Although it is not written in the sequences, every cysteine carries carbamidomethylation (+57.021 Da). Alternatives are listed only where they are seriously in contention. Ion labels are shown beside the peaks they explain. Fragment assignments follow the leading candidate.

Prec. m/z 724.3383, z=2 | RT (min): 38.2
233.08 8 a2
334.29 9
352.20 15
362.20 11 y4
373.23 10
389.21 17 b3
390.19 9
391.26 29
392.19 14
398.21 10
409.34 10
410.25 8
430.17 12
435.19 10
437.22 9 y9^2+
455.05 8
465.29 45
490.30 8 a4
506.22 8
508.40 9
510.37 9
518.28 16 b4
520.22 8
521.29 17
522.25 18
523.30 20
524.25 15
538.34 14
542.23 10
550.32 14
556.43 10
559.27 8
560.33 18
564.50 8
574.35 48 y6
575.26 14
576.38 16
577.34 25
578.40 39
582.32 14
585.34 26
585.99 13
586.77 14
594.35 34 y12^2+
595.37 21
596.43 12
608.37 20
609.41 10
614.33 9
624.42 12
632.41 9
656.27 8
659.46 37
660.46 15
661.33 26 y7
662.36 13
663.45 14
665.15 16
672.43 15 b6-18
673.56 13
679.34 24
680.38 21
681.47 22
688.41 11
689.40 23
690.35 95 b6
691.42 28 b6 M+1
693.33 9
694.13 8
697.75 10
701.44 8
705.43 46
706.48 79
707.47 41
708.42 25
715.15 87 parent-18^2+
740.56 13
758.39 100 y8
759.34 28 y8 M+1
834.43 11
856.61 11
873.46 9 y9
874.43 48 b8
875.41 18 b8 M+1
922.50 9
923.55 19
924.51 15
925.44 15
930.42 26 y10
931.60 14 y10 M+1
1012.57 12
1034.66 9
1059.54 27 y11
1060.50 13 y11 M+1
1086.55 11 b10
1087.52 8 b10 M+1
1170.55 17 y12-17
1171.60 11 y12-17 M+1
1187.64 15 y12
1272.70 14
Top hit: FIQEGDPSPDGKGT [confident, 99%]
Modifications: none
Share of listed intensity explained: 38%
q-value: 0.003
Source protein: Proline--tRNA ligase (proS, A0A7W0BYY8)
Position in protein: 386-399
Precursor neutral mass: 1446.662 Da

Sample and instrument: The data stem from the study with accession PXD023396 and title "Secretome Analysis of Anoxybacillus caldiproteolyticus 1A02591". Sampled organism(s): Thermaerobacillus caldiproteolyticus. Culture supernatant after 12 h at 55°C in casein medium; proteins precipitated with TCA/acetone, denatured in guanidine-HCl, reduced, alkylated, trypsin digested, ZipTip C18 desalted; LC-MS/MS on LTQ Orbitrap Elite. Conditions of this sample: strain: 1A02591; material: culture supernatant (secretome); medium: casein medium (0.3% casein, 0.2% yeast extract, artificial seawater, pH 7.5); time: 12 h growth at 55°C; extract: TCA/acetone precipitated proteins, trypsin digest; genome: JAEILW000000000. Digestion: trypsin. MS2 spectra: CID, acquired on LTQ Orbitrap Elite. Expect fragment mass errors of up to 0.5 m/z.